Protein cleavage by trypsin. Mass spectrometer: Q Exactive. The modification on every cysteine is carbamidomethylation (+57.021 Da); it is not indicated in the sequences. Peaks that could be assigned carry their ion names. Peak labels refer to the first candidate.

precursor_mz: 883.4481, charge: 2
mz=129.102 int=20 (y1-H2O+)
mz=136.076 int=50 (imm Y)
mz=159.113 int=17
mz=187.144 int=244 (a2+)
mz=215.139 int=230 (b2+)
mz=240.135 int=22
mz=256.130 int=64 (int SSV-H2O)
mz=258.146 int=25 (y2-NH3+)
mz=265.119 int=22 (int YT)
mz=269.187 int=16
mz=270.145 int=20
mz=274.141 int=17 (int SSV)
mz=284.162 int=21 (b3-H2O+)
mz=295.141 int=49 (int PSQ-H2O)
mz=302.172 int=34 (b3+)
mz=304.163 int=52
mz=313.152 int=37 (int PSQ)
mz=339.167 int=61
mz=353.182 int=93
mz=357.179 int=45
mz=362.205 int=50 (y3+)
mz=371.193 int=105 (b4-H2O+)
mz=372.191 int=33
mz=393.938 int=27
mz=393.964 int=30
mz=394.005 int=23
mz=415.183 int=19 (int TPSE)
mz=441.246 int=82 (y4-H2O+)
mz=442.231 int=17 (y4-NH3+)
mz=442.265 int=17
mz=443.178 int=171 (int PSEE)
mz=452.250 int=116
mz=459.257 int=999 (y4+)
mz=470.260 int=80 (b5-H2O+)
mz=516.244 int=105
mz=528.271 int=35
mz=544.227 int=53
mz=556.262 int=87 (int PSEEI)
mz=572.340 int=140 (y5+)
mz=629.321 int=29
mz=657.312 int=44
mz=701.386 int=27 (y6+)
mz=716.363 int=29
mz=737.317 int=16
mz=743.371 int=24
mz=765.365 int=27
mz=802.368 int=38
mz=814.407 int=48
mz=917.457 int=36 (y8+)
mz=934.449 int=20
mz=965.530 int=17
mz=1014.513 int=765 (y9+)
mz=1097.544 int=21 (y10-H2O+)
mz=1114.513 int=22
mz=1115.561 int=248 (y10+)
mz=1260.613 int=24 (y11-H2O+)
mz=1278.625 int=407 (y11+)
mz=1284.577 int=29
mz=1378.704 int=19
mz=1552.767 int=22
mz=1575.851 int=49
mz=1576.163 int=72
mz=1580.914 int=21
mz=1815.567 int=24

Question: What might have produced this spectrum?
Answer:
1. TLSSVYTPSEEIPSQK, probability 99%

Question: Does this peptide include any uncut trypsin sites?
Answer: None were missed.